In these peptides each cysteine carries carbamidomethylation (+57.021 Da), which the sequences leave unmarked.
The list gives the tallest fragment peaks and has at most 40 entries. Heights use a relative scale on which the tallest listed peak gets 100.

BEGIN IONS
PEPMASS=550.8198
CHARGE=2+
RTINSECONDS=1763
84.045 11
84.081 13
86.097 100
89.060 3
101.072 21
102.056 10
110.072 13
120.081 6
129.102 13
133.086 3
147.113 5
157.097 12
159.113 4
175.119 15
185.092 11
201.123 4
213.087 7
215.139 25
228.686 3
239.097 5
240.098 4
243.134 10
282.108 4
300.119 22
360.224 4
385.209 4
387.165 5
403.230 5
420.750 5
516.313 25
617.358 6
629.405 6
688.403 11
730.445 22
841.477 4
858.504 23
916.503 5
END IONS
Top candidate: IEQTILVER (99%)
Error: +1.2 ppm; Cleavages seen: 5 of 8; Species: Caulobacter vibrioides
Peak labels:
y1 +R 175.119
y3 +VE 403.230
y4 +L 516.313
y6 +TI 730.445
y7 +Q 858.504
b2 +IE 243.134
y7-NH3 841.477
y7-H2O++ 420.750
a2 215.139
imm E-H2O 84.045
imm L/I 86.097
imm Q 101.072
imm E 102.056

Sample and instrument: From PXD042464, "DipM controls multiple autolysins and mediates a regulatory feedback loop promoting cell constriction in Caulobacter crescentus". Organism(s): Caulobacter vibrioides. The study maps protein interaction partners of the cell-division regulator DipM and its autolysin targets in Caulobacter crescentus by crosslinking co-immunoprecipitation and mass spectrometry. These runs belong to the SdpA-FLAG bait experiment, in which the FLAG-tagged lytic transglycosylase SdpA is compared with an untagged SdpA control strain. Formaldehyde-crosslinked cells grown in M2G with xylose were lysed (French press, Triton X-100), anti-FLAG magnetic bead pull-down, on-bead trypsin digestion, C18 cleanup, LC-MS/MS on Q Exactive Plus. Sample conditions: strain: NA1000 derivative; material: cells; extract: anti-FLAG co-immunoprecipitation after formaldehyde crosslinking. Digestion protease: trypsin. Recorded with HCD fragmentation (instrument: Q Exactive Plus).